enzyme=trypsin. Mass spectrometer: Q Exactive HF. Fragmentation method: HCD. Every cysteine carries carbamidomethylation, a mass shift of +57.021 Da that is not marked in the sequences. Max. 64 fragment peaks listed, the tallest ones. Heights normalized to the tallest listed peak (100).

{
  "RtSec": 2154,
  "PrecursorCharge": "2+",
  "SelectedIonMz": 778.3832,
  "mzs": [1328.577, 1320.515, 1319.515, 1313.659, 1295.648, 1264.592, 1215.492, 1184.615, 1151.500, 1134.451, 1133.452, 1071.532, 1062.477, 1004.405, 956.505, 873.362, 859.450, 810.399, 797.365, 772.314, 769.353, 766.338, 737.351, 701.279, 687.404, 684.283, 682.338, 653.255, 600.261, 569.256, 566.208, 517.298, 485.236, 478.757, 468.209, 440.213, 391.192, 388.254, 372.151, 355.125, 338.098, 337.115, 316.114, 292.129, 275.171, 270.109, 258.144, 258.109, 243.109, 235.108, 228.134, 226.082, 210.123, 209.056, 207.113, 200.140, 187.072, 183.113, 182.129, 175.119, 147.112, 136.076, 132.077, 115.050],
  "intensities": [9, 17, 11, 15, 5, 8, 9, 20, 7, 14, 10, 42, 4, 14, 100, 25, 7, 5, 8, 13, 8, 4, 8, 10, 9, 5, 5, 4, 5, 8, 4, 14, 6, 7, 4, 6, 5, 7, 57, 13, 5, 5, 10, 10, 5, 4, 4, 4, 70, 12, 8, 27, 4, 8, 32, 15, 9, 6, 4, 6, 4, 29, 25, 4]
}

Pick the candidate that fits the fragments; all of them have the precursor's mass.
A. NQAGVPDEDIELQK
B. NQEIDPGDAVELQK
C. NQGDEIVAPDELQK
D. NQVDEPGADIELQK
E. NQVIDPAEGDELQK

Answer: B
In terms of matched b and y ions, the counts are 6 for A, 15 for B, 6 for C, 6 for D and 6 for E.

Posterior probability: 99%
Peak labels:
mz,ion
147.112,y1
187.072,internal-DA
226.082,b2-NH3
243.109,b2
258.109,internal-QE
258.144,y2-NH3
270.109,internal-DPG
275.171,y2
355.125,b3-NH3
372.151,b3
388.254,y3
440.213,internal-PGDAV
468.209,b4-NH3
478.757,y9^2+
485.236,b4
517.298,y4
569.256,internal-PGDAVE
600.261,b5
687.404,y6
859.450,y8
956.505,y9
1071.532,y10
1184.615,y11
1295.648,y12-H2O
1313.659,y12
Probable second peptide in the scan: QVLGNDYIM(ox)DSER (2+, m/z 778.36): y1 175.119, b2 228.134, y3 391.192, y5 653.255, y6 766.338, y10 1215.492, y11 1328.577